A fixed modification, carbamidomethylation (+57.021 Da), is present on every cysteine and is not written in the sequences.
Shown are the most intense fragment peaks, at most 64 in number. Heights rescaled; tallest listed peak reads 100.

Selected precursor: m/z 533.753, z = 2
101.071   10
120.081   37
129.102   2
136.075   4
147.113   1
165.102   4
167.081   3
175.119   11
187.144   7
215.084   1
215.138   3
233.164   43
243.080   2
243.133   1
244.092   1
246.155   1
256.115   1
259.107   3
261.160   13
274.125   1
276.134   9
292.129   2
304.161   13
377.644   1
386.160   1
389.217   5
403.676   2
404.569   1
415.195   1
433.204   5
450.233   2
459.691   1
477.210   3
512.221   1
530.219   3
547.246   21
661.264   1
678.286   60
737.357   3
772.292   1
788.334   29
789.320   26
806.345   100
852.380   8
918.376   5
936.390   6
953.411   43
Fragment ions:
- 175.119: y1
- 304.161: y2
- 433.204: y3
- 547.246: y4
- 274.125: y4++
- 678.286: y5
- 806.345: y6
- 403.676: y6++
- 953.411: y7
- 477.210: y7++
- 261.160: b2
- 389.217: b3
- 415.195: y3-H2O
- 530.219: y4-NH3
- 661.264: y5-NH3
- 788.334: y6-H2O
- 789.320: y6-NH3
- 936.390: y7-NH3
- 233.164: a2
- 244.092: internal-NE
- 276.134: internal-FQ
- 101.071: immonium Q
- 120.081: immonium F
Call: IFQMNEER (prob. 99%)
Chemical formula: C45H71N13O15S; Theoretical neutral mass: 1065.4913 Da; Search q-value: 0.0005; Precursor neutral mass: 1065.491 Da

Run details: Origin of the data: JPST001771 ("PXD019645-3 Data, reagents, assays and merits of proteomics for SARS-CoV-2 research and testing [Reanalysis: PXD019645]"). Experimental condition: material: cells. Digestion: trypsin. Acquisition was done on Orbitrap Fusion Lumos.